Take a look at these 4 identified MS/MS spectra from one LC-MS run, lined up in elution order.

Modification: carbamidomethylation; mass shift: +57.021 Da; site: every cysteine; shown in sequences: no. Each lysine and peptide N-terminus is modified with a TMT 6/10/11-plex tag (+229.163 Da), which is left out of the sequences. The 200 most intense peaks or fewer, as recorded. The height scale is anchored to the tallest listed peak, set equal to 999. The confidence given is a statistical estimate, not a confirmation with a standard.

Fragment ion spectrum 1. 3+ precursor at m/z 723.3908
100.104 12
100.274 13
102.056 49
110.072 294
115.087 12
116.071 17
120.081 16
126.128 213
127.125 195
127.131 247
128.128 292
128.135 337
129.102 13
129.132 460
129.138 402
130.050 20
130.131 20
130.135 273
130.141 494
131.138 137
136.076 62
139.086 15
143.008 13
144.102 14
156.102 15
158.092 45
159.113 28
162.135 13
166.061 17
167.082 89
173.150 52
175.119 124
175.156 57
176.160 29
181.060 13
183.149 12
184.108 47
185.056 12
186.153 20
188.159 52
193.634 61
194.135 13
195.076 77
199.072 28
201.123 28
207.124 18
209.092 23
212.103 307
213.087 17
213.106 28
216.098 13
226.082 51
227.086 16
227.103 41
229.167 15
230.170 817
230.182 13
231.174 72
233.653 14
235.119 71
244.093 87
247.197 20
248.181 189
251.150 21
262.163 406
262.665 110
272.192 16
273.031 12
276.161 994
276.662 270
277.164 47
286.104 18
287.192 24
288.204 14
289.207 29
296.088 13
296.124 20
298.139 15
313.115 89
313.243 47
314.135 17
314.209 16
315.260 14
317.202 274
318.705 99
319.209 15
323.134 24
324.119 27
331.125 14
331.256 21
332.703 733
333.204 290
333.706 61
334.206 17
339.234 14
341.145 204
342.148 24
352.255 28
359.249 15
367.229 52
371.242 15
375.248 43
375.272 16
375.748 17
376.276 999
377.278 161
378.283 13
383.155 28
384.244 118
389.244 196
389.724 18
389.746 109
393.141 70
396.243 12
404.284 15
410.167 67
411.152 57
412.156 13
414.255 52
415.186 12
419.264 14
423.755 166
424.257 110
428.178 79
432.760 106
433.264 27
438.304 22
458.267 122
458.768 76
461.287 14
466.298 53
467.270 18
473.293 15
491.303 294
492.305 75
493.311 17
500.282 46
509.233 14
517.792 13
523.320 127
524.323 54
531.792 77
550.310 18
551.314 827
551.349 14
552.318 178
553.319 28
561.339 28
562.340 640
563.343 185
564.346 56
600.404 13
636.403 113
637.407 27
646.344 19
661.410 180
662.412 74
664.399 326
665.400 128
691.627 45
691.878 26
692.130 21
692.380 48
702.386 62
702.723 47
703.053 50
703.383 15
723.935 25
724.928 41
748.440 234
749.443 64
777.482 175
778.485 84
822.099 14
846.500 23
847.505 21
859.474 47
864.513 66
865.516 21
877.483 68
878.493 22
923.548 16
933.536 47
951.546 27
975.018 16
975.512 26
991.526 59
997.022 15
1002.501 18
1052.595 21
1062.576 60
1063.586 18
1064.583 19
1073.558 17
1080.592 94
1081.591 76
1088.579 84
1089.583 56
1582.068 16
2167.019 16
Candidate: SPHLLSSEPNESVADK (confidence 99%)
Bonds covered: 15 of 15
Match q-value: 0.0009
From protein: Interferon-gamma-inducible GTPase 10 (Gm12250, Q0GUM3)
Location: 345-360
Stretches of unproven order: none
Peak annotations:
y1 376.276
y2 491.303
y3 562.340
y4 661.410
y5 748.440
y6 877.483
y7 991.526
y8 1088.579
b1 317.202
b2 414.255
b3 551.314
b3(2+) 276.161
b4 664.399
b4(2+) 332.703
b5 777.482
b5(2+) 389.244
b6 864.513
b6(2+) 432.760
b7 951.546
b8 1080.592
b10(2+) 646.344
y1-17 359.249
y2-18 473.293
y6-18 859.474
b2-18 396.243
b6-18 846.500
b6-18(2+) 423.755
b7-18 933.536
b7-18(2+) 467.270
b8-18 1062.576
b8-18(2+) 531.792
a1 289.207
a3 523.320
a4 636.403
a7 923.548
a8 1052.595
internal-PN-28 184.108
internal-LS 201.123
internal-PH-28 207.124
internal-EP-18 209.092
internal-PN 212.103
internal-NE-28 216.098
internal-NE-18 226.082
internal-EP 227.103
internal-PH 235.119
internal-NE 244.093
internal-HL 251.150
internal-SEP-18 296.124
internal-NES-18 313.115
internal-SEP 314.135
internal-LLS 314.209
internal-EPN-18 323.134
internal-NES 331.125
internal-EPN 341.145
internal-SEPN 428.178
internal-PHLL 461.287
E immonium 102.056
H immonium 110.072
cleaved tag 230.170
tag reporter 126.128
tag reporter 127.125
tag reporter 127.131
tag reporter 128.128
tag reporter 128.135
tag reporter 129.132
tag reporter 129.138
tag reporter 130.131
tag reporter 130.135
tag reporter 130.141
tag reporter 131.138
internal-PN+i 213.106
internal-NE-18+i 227.086
cleaved tag+i 231.174
b3(2+)+i 276.662
b3(2+)+2i 277.164
b4(2+)+i 333.204
b4(2+)+2i 333.706
b4(2+)+3i 334.206
internal-EPN+i 342.148
y1+i 377.278
y1+2i 378.283
b5(2+)+i 389.746
b6-18(2+)+i 424.257
b6(2+)+i 433.264
y2+i 492.305
y2+2i 493.311
a3+i 524.323
b3+i 552.318
b3+2i 553.319
y3+i 563.343
y3+2i 564.346
a4+i 637.407
y4+i 662.412
b4+i 665.400
y5+i 749.443
b5+i 778.485
b6-18+i 847.505
b6+i 865.516
y6+i 878.493
b8-18+i 1063.586
b8-18+2i 1064.583
b8+i 1081.591
y8+i 1089.583

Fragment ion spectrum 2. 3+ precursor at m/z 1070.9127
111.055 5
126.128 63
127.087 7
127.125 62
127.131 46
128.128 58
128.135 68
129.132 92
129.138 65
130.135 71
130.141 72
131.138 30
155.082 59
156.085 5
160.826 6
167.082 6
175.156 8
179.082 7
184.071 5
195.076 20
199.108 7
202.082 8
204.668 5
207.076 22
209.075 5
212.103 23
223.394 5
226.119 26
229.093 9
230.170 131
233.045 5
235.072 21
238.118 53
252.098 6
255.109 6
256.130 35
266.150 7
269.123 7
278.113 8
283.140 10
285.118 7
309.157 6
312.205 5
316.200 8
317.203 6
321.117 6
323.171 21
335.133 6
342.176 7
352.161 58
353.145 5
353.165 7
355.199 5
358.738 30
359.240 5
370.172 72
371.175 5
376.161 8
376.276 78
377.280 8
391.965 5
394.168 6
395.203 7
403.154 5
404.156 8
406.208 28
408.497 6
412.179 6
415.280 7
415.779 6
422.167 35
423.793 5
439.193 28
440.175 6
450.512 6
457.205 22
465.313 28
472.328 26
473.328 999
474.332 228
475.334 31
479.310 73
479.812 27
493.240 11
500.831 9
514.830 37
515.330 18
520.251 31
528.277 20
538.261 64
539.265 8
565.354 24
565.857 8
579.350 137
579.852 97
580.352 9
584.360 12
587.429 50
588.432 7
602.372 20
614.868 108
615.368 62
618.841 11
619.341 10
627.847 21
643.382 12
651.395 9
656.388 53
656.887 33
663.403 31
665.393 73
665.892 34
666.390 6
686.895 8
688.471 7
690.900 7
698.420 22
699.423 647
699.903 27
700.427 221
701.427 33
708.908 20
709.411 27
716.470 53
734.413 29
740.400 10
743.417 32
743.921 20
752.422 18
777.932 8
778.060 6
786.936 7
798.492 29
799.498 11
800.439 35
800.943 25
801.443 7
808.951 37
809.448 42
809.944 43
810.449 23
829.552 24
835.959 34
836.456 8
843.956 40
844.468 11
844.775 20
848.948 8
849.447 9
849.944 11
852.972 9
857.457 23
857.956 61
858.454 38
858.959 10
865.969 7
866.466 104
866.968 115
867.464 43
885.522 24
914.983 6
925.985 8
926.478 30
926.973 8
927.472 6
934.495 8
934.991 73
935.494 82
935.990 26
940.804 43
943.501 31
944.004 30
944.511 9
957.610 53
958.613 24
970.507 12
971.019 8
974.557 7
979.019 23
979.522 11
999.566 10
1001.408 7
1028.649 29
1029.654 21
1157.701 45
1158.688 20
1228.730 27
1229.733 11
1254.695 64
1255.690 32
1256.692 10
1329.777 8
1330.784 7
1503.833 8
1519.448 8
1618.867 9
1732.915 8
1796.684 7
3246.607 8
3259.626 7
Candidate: KELQAEATSSNNPGAPGTNSVPEPK (confidence 99%)
Bonds covered: 21 of 24
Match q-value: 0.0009
From protein: UBX domain-containing protein 6 (Ubxn6, Q99PL6)
Location: 85-109
Stretches of unproven order: P13-G14, P16-T18
Peak annotations:
y1 376.276
y2 473.328
y3 602.372
y4 699.423
y5 798.492
y6 885.522
y7 999.566
y10 1254.695
y10(2+) 627.847
y13(2+) 740.400
b1 587.429
b2 716.470
b2(2+) 358.738
b3 829.552
b3(2+) 415.280
b4 957.610
b4(2+) 479.310
b5 1028.649
b5(2+) 514.830
b6 1157.701
b6(2+) 579.350
b7 1228.730
b7(2+) 614.868
b8 1329.777
b8(2+) 665.393
b9(2+) 708.908
b10 1503.833
b10(2+) 752.422
b11(2+) 809.448
b12(2+) 866.466
b14(2+) 943.501
b15(2+) 979.019
y3-18 584.360
y10-18(2+) 618.841
b8-18(2+) 656.388
b9-18(2+) 699.903
b10-18(2+) 743.417
b11-18(2+) 800.439
b12-18(2+) 857.457
b12-17(2+) 857.956
b14-18(2+) 934.495
b14-17(2+) 934.991
b15-17(2+) 970.507
a2 688.471
internal-PG-28 127.087
internal-PG 155.082
internal-SN-18 184.071
internal-SN 202.082
internal-NP 212.103
internal-PGA 226.119
internal-NN 229.093
internal-PGT-18 238.118
internal-PGT 256.130
internal-NPG 269.123
internal-GAPG 283.140
internal-PGAP 323.171
internal-PGTN 370.172
internal-SSNN 403.154
internal-PGTNS 457.205
cleaved tag 230.170
tag reporter 126.128
tag reporter 127.125
tag reporter 127.131
tag reporter 128.128
tag reporter 128.135
tag reporter 129.132
tag reporter 129.138
tag reporter 130.135
tag reporter 130.141
tag reporter 131.138
internal-PG+i 156.085
b2(2+)+i 359.240
internal-PGTN+i 371.175
y1+i 377.280
b3(2+)+i 415.779
y2+i 474.332
y2+2i 475.334
b4(2+)+i 479.812
b5(2+)+i 515.330
b6(2+)+i 579.852
b6(2+)+2i 580.352
b1+i 588.432
b7(2+)+i 615.368
y10-18(2+)+i 619.341
b8-18(2+)+i 656.887
b8(2+)+i 665.892
b8(2+)+2i 666.390
y4+i 700.427
y4+2i 701.427
b9(2+)+i 709.411
b10-18(2+)+i 743.921
y5+i 799.498
b11-18(2+)+i 800.943
b11-18(2+)+2i 801.443
b11(2+)+i 809.944
b11(2+)+2i 810.449
b12-17(2+)+i 858.454
b12-17(2+)+2i 858.959
b12(2+)+i 866.968
b12(2+)+2i 867.464
b14-17(2+)+i 935.494
b14-17(2+)+2i 935.990
b14(2+)+i 944.004
b14(2+)+2i 944.511
b4+i 958.613
b15(2+)+i 979.522
b5+i 1029.654
b7+i 1229.733
y10+i 1255.690
y10+2i 1256.692
b8+i 1330.784

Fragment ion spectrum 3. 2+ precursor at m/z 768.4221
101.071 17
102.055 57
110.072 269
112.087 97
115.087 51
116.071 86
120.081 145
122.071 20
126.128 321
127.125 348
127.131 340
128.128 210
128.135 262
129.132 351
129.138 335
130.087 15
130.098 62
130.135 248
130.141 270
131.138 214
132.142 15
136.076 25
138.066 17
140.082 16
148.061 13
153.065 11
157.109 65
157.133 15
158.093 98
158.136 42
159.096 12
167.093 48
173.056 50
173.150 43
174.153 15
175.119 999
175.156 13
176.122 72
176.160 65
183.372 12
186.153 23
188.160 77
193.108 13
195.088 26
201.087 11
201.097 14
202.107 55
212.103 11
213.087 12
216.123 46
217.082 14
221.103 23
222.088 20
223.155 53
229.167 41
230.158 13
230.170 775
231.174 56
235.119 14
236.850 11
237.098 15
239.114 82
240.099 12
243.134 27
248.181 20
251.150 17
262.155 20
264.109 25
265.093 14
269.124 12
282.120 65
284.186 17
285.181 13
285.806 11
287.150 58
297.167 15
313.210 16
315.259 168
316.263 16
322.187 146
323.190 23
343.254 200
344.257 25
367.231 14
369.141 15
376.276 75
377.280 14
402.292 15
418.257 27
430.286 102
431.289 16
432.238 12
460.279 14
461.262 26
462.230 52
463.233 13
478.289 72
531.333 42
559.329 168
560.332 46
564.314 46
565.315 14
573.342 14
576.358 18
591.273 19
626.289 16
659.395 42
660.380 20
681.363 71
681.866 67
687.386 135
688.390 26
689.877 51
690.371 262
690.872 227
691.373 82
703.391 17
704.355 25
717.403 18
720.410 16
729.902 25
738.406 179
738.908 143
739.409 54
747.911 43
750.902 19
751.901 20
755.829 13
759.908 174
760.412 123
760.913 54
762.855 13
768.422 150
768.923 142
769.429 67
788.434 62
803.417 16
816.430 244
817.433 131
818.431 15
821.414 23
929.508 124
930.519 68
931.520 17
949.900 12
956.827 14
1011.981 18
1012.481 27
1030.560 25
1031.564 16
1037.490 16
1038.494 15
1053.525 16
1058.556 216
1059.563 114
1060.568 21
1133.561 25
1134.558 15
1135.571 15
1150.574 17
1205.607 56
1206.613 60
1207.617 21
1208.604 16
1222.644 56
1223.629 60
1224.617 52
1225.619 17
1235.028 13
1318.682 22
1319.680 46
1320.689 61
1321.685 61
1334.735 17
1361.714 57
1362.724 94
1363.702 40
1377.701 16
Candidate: LSEQELEFRR (confidence 99%)
Bonds covered: 8 of 9
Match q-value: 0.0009
From protein: MICOS complex subunit Mic60 (Immt, Q8CAQ8)
Location: 516-525
Stretches of unproven order: F8-R9
Peak annotations:
y1 175.119
y3 478.289
y5 720.410
b1 343.254
b2 430.286
b3 559.329
b4 687.386
b5 816.430
b6 929.508
b7 1058.556
b9 1361.714
b9(2+) 681.363
y1-18 157.109
y1-17 158.093
y2-18 313.210
y3-18 460.279
y3-17 461.262
y5-17 703.391
a1 315.259
a2 402.292
a3 531.333
a4 659.395
a5 788.434
a7 1030.560
precursor-17(2+) 759.908
precursor(2+) 768.422
internal-SE 217.082
internal-EL 243.134
Q immonium 101.071
E immonium 102.055
R-17 immonium 112.087
F immonium 120.081
cleaved tag 230.170
tag reporter 126.128
tag reporter 127.125
tag reporter 127.131
tag reporter 128.128
tag reporter 128.135
tag reporter 129.132
tag reporter 129.138
tag reporter 130.135
tag reporter 130.141
tag reporter 131.138
tag reporter+i 132.142
y1-17+i 159.096
y1+i 176.122
cleaved tag+i 231.174
a1+i 316.263
b1+i 344.257
b2+i 431.289
b3+i 560.332
b9(2+)+i 681.866
b4+i 688.390
precursor-17(2+)+i 760.412
precursor-17(2+)+2i 760.913
precursor(2+)+i 768.923
precursor(2+)+2i 769.429
b5+i 817.433
b5+2i 818.431
b6+i 930.519
b6+2i 931.520
a7+i 1031.564
b7+i 1059.563
b7+2i 1060.568
b9+i 1362.724

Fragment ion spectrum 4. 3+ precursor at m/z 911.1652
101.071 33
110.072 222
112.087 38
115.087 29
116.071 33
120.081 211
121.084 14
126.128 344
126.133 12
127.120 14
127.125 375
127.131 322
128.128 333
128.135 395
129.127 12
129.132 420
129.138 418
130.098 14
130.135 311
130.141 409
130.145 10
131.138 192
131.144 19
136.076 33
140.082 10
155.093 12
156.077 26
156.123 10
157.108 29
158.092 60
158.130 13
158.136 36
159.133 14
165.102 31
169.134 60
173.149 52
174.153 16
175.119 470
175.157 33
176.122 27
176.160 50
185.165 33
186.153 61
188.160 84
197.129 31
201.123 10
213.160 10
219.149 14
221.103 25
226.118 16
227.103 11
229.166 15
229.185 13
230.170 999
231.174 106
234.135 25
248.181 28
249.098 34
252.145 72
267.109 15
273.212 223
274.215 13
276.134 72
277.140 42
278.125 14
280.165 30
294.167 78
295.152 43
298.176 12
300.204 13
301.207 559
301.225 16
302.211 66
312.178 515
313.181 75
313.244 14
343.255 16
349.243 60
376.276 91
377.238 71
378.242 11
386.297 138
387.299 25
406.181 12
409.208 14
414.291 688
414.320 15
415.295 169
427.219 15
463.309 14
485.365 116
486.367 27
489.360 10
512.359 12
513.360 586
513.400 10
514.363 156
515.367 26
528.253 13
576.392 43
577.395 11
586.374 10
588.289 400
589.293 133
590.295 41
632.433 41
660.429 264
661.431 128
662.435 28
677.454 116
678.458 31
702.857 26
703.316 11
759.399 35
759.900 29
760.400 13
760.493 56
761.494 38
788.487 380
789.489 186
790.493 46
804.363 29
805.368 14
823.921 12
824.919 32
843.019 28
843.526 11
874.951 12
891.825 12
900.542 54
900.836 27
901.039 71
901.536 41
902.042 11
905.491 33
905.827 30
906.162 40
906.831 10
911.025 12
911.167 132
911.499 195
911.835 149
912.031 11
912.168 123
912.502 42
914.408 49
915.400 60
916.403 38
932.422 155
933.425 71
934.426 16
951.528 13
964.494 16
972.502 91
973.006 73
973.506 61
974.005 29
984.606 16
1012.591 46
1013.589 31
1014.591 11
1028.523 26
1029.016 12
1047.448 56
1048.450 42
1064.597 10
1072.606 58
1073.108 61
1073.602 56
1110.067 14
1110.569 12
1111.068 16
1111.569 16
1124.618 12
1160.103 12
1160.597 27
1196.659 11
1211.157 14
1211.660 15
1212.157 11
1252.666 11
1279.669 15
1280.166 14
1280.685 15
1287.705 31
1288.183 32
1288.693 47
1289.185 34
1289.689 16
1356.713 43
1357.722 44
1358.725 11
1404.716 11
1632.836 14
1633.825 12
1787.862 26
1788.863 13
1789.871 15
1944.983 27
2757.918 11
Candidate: ALVFQPVTELKDQTDFEHR (confidence 99%)
Bonds covered: 16 of 18
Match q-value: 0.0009
From protein: ATP-dependent 6-phosphofructokinase, muscle type (Pfkm, P47857)
Location: 717-735
Stretches of unproven order: P6-V7, F16-E17
Peak annotations:
y1 175.119
y2 312.178
y4 588.289
y5 703.316
y6 804.363
y7 932.422
y8 1047.448
y9 1404.716
y9(2+) 702.857
y10(2+) 759.399
y11(2+) 823.921
y14(2+) 972.502
y16(2+) 1110.067
b1 301.207
b2 414.291
b3 513.360
b4 660.429
b5 788.487
b7 984.606
b11(2+) 843.019
b12(2+) 900.542
b15(2+) 1072.606
y1-18 157.108
y1-17 158.092
y2-18 294.167
y2-17 295.152
y7-18 914.408
y7-17 915.400
a1 273.212
a2 386.297
a3 485.365
a4 632.433
a5 760.493
precursor-17(3+) 905.491
precursor(3+) 911.167
internal-PV-28 169.134
internal-LV-28 185.165
internal-PV 197.129
internal-VT 201.123
internal-LV 213.160
internal-QP 226.118
internal-EH-18 249.098
internal-EH 267.109
internal-FQ 276.134
internal-PVT-18 280.165
internal-PVT 298.176
internal-PVTE 427.219
internal-LKD 586.374
Q immonium 101.071
H immonium 110.072
R-17 immonium 112.087
F immonium 120.081
cleaved tag 230.170
tag reporter 126.128
tag reporter 126.133
tag reporter 127.120
tag reporter 127.125
tag reporter 127.131
tag reporter 128.128
tag reporter 128.135
tag reporter 129.127
tag reporter 129.132
tag reporter 129.138
tag reporter 130.135
tag reporter 130.141
tag reporter 130.145
tag reporter 131.138
tag reporter 131.144
F immonium+i 121.084
y1+i 176.122
cleaved tag+i 231.174
a1+i 274.215
b1+i 302.211
y2+i 313.181
a2+i 387.299
b2+i 415.295
a3+i 486.367
b3+i 514.363
b3+2i 515.367
y4+i 589.293
y4+2i 590.295
b4+i 661.431
b4+2i 662.435
y10(2+)+i 759.900
y10(2+)+2i 760.400
a5+i 761.494
b5+i 789.489
b5+2i 790.493
y6+i 805.368
b11(2+)+i 843.526
b12(2+)+i 901.039
b12(2+)+2i 901.536
b12(2+)+3i 902.042
precursor-17(3+)+i 905.827
precursor-17(3+)+2i 906.162
precursor(3+)+i 911.499
precursor(3+)+2i 911.835
precursor(3+)+3i 912.168
y7-17+i 916.403
y7+i 933.425
y7+2i 934.426
y14(2+)+i 973.006
y14(2+)+2i 973.506
y14(2+)+3i 974.005
y8+i 1048.450
b15(2+)+i 1073.108
b15(2+)+2i 1073.602
y16(2+)+i 1110.569
y16(2+)+2i 1111.068
y16(2+)+3i 1111.569

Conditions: The sample originates from Mus musculus. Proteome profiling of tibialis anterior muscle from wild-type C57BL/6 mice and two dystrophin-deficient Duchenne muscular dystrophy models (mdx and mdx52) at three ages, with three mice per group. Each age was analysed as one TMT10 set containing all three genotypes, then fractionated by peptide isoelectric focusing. The sample: strain: C57BL/6 background; material: tibialis anterior muscle; health: mixed: healthy and Duchenne muscular dystrophy models; multiplexed genotypes: wild type, mdx, mdx52 (3 mice each); fraction: IEF fraction 68. enzyme=trypsin. Acquisition details: instrument Q Exactive, fragmentation HCD.